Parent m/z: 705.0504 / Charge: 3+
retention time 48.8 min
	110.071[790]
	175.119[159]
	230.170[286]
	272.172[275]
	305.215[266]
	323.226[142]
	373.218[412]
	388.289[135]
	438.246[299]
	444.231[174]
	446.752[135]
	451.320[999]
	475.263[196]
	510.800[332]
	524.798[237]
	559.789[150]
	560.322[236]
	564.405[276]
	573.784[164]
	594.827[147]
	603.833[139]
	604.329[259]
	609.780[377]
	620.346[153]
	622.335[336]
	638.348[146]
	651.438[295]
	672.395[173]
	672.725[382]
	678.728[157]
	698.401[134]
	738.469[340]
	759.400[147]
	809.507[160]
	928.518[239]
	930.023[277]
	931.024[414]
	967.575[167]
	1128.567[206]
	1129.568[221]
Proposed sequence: (+304.21)-RSQS(+79.97)FGVASASSIK(+304.21), 0.90 or (+304.21)-RS(+79.97)QSFGVASASSIK(+304.21), 0.10
Localization is not certain.
Modifications: a TMTpro tag on the N-terminus, phosphorylation on S4 and a TMTpro tag on K14
Chemical formula: C76[13C]14H152N21[15N]4O30P
Bonds covered: 6 of 13
Protein: Smoothelin-like protein 2 (SMTNL2, Q2TAL5)
Measured neutral mass: 2112.129 Da
Order taken from the database: R1-V7, A8-S9
Peak labels (top candidate):
	110.071[790] ?
	175.119[159] ?
	230.170[286] ?
	272.172[275] ?
	305.215[266] tag ion
	323.226[142] ?
	373.218[412] b(4)-H3PO4^2
	388.289[135] ?
	438.246[299] ?
	444.231[174] ?
	446.752[135] b(5)-H3PO4^2
	451.320[999] y(1)
	475.263[196] b(6)-H3PO4^2
	510.800[332] ?
	524.798[237] b(7)-H3PO4^2
	559.789[150] ?
	560.322[236] ?
	564.405[276] y(2)
	573.784[164] b(7)^2
	594.827[147] ?
	603.833[139] b(9)-H3PO4^2
	604.329[259] ?
	609.780[377] ?
	620.346[153] ?
	622.335[336] ?
	638.348[146] ?
	651.438[295] y(3)
	672.395[173] prec-H3PO4^3
	672.725[382] prec-H3PO4^3 13C
	678.728[157] ?
	698.401[134] ?
	738.469[340] y(4)
	759.400[147] ?
	809.507[160] y(5)
	928.518[239] ?
	930.023[277] ?
	931.024[414] ?
	967.575[167] y(7)
	1128.567[206] ?
	1129.568[221] ?

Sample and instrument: Sample from Homo sapiens. Sample conditions: strain: HEC-50B; material: cells; time: 12 days culture; extract: phosphopeptides (Fe-NTA enrichment); mixed conditions: wild type and MAPK14 knockout, 2D monolayer and 3D spheroid; fraction: 3. For digestion, trypsin was used. The mass spectrometer used was Orbitrap Exploris 480, with HCD as the fragmentation method.